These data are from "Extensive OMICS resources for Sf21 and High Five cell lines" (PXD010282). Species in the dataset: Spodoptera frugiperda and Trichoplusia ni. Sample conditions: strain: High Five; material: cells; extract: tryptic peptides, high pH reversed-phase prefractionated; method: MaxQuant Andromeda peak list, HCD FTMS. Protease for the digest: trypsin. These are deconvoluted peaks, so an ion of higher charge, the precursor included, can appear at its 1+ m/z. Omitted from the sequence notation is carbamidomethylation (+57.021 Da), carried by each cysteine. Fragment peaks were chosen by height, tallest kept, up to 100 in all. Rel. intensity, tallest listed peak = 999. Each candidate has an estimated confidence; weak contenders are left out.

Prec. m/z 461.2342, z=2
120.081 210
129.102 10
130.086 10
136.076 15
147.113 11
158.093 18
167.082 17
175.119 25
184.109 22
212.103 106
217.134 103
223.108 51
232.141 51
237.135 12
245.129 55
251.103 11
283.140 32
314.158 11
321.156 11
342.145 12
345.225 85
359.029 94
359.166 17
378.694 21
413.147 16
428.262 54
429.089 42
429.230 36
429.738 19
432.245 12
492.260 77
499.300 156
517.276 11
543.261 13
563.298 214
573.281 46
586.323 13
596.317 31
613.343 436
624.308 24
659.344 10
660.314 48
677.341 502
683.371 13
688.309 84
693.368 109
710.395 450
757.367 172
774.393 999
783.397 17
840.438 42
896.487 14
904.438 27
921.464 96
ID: FPNAM(+15.99)LGR - 0.99
Elemental formula: C40H64N12O11S
Calculated monoisotopic mass: 920.4538 Da
Share of listed intensity explained: 82%
Cleavages seen: 7 of 7
Peaks accounted for: 120.08 [Imm-F] | 158.09 [y1-17] | 175.12 [y1] | 184.11 [internal PN-28] | 212.10 [internal PN] | 217.13 [a2] | 232.14 [y2] | 245.13 [b2] | 283.14 [internal PNA] | 342.15 [b3-17] | 345.23 [y3] | 428.26 [y4-64] | 492.26 [y4] | 499.30 [y5-64] | 543.26 [internal PNAM(+15.99)L] | 563.30 [y5] | 613.34 [y6-64] | 660.31 [y6-17] | 677.34 [y6] | 710.40 [y7-64] | 757.37 [y7-17] | 774.39 [y7] | 921.46 [p]